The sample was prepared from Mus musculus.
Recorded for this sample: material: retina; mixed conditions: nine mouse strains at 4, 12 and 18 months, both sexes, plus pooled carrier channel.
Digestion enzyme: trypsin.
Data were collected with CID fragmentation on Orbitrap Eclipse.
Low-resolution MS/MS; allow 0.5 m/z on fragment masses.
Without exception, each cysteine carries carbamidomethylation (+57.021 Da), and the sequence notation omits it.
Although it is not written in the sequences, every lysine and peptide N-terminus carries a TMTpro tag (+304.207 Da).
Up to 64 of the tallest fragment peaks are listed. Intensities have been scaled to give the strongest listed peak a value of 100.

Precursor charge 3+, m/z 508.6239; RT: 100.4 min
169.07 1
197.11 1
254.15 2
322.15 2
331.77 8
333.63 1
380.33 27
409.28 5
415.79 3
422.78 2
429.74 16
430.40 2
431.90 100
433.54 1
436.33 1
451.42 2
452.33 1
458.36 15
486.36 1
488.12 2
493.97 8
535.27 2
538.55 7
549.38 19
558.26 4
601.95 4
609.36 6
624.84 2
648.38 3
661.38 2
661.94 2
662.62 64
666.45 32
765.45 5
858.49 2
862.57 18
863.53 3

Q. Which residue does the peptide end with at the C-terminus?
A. Arginine [R].

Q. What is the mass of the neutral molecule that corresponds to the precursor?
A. It is 1522.850 Da, since (m/z − 1.00728) × 3 gives that value.

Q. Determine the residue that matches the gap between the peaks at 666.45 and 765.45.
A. The interval measures 99.00 and matches valine (V), residue mass 99.07.

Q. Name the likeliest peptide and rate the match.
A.
1) MILPVGAESFR (prob. 0.99)

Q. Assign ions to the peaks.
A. [(431.90, "y8^2+"), (662.62, "b3"), (666.45, "y6"), (380.33, "b4^2+"), (549.38, "b2"), (862.57, "y8"), (429.74, "b5^2+"), (458.36, "b6^2+"), (493.97, "b7^2+"), (609.36, "y5"), (765.45, "y7"), (409.28, "y3"), (601.95, "b9^2+"), (648.38, "y6-18"), (863.53, "y8 M+1"), (322.15, "y2"), (436.33, "b1")]